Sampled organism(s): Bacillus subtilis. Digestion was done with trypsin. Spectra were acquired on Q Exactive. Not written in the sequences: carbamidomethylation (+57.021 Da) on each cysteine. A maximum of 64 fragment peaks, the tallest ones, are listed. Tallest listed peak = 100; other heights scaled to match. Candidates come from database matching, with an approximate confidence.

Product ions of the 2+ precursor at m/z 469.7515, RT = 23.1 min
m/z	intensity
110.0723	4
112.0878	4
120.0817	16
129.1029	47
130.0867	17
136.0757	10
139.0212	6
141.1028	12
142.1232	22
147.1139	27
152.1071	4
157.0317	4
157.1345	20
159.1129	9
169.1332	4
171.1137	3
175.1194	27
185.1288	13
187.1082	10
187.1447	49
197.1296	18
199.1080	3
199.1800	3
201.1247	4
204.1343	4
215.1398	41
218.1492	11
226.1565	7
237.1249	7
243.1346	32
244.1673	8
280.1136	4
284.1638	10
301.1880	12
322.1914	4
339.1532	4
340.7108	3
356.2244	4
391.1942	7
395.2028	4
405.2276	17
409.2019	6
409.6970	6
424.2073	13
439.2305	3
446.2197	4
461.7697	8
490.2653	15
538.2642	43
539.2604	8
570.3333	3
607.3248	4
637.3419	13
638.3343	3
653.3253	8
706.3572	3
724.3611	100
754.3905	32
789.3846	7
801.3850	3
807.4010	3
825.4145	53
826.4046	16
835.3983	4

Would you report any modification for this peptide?
No, none.

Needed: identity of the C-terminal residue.
Arginine [R].

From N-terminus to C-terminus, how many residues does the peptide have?
The peptide is 8 residues long.

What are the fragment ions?
112.0878: Imm-R-NH3, 120.0817: Imm-F, 159.1129: internal-SV-CO, 175.1194: y1, 187.1082: internal-SV, 187.1447: a2, 197.1296: b2-H2O, 215.1398: b2, 284.1638: b3-H2O, 391.1942: y3, 538.2642: y4, 706.3572: y6-H2O, 724.3611: y6, 807.4010: y7-H2O, 825.4145: y7

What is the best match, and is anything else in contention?
  ITSVFSER (prob. 99%)

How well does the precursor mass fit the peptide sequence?
+1.7 ppm, based on a calculated m/z of 469.7507.

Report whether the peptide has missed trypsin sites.
Zero.